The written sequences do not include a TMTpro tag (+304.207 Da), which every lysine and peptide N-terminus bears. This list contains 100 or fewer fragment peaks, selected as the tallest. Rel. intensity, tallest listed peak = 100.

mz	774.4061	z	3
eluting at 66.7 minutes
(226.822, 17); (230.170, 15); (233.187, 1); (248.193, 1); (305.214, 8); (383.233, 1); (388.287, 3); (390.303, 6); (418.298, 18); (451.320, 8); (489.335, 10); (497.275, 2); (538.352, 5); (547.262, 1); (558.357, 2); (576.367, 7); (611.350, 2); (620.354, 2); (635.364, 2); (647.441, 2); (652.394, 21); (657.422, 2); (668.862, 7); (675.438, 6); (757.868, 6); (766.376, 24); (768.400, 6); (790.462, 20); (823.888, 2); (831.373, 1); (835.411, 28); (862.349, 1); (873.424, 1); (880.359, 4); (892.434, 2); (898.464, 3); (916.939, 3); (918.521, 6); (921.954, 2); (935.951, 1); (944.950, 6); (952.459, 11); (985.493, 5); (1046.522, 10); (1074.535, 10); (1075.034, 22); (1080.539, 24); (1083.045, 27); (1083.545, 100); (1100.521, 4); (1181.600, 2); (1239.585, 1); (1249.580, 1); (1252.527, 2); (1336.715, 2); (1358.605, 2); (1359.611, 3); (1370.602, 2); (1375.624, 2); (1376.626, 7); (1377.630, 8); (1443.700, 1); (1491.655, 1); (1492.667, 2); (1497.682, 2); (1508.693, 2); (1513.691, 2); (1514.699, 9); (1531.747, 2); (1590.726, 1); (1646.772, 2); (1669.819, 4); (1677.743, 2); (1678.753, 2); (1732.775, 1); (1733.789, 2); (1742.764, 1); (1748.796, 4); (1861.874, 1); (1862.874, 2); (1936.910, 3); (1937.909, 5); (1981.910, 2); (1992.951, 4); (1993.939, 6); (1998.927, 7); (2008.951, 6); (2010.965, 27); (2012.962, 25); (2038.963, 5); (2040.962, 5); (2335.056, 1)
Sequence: LASVDQFRDSMDNSK [confident]
Modified residues: only the fixed ones; Molecular formula: C86[13C]14H163N23[15N]4O33S; Calculated monoisotopic mass: 2320.1978 Da; Error: -0.6 ppm; Bond coverage: 12 of 14; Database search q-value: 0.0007; Observed mass: 2320.196 Da; Residues whose order the peaks leave open: F7-R8, M11-D12
Matched peaks: 305.214 -> tag ion, 390.303 -> a1, 418.298 -> b1, 451.320 -> y1, 489.335 -> b2, 538.352 -> y2, 547.262 -> internal DQFR, 558.357 -> b3-H2O, 576.367 -> b3, 611.350 -> b8^2+, 635.364 -> y3-NH3, 647.441 -> a4, 652.394 -> y3, 657.422 -> b4-H2O, 668.862 -> b9^2+, 675.438 -> b4, 757.868 -> y10-NH3^2+, 766.376 -> y10^2+, 768.400 -> p-H2O^3+, 790.462 -> b5, 823.888 -> y11^2+, 835.411 -> b12^2+, 873.424 -> y12^2+, 892.434 -> b13^2+, 898.464 -> y5, 916.939 -> y13^2+, 918.521 -> b6, 935.951 -> b14^2+, 952.459 -> y14^2+, 985.493 -> y6, 1100.521 -> y7, 1239.585 -> y8-NH3, 1336.715 -> b9, 1531.747 -> y10, 1646.772 -> y11, 1669.819 -> b12

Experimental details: enzyme=trypsin. Spectra were acquired on Orbitrap Fusion Lumos.